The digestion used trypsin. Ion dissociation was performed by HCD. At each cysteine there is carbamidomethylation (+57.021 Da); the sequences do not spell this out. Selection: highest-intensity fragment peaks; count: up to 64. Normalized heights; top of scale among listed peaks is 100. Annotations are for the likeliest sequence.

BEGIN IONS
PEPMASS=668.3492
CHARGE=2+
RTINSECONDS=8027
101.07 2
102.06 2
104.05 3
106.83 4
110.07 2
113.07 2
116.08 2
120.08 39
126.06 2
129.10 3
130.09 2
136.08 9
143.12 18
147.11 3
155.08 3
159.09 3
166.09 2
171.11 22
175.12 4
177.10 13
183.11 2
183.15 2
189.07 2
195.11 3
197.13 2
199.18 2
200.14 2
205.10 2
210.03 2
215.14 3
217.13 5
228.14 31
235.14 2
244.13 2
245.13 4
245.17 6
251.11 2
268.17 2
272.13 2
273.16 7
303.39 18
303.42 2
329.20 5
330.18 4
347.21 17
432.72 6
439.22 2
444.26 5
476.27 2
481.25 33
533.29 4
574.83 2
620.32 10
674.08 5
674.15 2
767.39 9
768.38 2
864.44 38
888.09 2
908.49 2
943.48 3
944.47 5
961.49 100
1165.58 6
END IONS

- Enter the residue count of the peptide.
  A total of 13 residues.

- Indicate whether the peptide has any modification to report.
  None.

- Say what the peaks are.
  y1 175.12, y4 476.27, y5 533.29, y6 620.32, y7 767.39, y8 864.44, y8^2+ 432.72, y9 961.49, y9^2+ 481.25, y11 1165.58, b2 171.11, b3 228.14, y9-18 943.48, y9-17 944.47, a2 143.12, a3 200.14, internal GP 155.08, internal GF-28 177.10, internal PP 195.11, internal GF 205.10, internal FP-28 217.13, internal FP 245.13, immonium F 120.08

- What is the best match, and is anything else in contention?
    GLGFPPFSGGPFR	secure